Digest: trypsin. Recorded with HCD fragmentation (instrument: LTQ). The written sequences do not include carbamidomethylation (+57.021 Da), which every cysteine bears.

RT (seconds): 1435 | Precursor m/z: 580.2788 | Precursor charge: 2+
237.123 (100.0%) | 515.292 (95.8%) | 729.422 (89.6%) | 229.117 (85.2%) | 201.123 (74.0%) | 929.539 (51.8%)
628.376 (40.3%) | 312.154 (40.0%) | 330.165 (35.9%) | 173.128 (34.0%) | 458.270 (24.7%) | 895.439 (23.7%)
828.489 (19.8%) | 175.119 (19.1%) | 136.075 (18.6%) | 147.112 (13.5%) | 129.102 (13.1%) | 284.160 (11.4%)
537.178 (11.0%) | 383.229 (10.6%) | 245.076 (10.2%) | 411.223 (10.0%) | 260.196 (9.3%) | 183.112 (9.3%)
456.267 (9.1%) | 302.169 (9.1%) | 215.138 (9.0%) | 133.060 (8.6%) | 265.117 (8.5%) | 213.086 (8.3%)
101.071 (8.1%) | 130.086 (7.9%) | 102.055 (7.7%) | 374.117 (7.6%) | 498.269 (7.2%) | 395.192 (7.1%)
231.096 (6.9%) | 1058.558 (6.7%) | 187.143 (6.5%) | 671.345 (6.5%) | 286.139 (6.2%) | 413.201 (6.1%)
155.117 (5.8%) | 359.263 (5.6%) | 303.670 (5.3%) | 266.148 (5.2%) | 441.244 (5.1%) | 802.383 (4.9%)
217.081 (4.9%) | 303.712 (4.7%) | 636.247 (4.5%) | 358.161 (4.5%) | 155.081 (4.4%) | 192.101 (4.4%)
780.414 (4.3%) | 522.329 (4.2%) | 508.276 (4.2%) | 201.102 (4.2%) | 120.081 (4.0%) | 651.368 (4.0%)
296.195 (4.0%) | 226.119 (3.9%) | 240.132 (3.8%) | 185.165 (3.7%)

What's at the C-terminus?
Lysine (K).

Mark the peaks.
y1 +K 147.112, y2 +L 260.196, y3 +V 359.263, y4 +Y 522.329, y5 +E 651.368, y6 +E 780.414, y7 +D 895.439, b2 +TY 265.117, y1-18 129.102, y1-17 130.086, a2 237.123, immonium E 102.055, immonium Y 136.075

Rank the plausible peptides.
TYDEEYVLK (confidence 0.99)

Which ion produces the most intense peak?
The signal at m/z 237.123 corresponds to a2, namely the first 2 residues (TY), charge 1+, minus CO.

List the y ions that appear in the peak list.
y1, y2, y3, y4, y5, y6 and y7.

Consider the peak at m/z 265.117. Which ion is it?
Ion: b2. m/z: 265.117. Corresponds to the first 2 residues (TY), charge 1+.